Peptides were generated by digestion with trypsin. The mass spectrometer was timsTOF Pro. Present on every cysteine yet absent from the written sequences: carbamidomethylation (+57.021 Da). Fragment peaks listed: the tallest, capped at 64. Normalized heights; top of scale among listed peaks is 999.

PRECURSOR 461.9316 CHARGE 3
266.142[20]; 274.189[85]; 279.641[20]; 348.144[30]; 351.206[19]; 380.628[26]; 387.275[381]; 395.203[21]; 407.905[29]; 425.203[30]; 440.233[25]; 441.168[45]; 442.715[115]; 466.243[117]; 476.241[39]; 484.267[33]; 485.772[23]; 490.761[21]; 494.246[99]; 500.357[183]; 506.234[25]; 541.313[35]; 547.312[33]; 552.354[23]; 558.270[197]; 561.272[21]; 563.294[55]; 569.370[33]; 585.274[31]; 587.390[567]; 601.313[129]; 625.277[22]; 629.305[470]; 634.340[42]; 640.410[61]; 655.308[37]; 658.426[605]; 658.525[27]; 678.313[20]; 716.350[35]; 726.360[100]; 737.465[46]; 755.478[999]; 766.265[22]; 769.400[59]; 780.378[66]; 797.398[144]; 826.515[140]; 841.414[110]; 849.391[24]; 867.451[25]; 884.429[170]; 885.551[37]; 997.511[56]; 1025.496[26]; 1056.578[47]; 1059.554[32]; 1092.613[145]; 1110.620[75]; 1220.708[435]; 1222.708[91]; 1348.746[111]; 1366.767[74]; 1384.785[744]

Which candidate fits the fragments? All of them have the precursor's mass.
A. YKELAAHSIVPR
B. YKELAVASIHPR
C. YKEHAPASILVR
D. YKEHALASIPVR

Answer: C
Matching b and y ions: 2 for A, 2 for B, 17 for C and 8 for D.

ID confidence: firm, 99%
Fragment annotation: 274.189 (y2+) | 279.641 (b4++) | 387.275 (y3+) | 395.203 (internal-KEH) | 442.715 (b8++) | 466.243 (internal-KEHA) | 500.357 (y4+) | 558.270 (b4+) | 569.370 (y5-H2O+) | 587.390 (y5+) | 601.313 (a5+) | 629.305 (b5+) | 640.410 (y6-H2O+) | 658.426 (y6+) | 726.360 (b6+) | 737.465 (y7-H2O+) | 755.478 (y7+) | 769.400 (a7+) | 780.378 (b7-NH3+) | 797.398 (b7+) | 826.515 (y8+) | 884.429 (b8+) | 997.511 (b9+) | 1092.613 (y10+) | 1220.708 (y11+)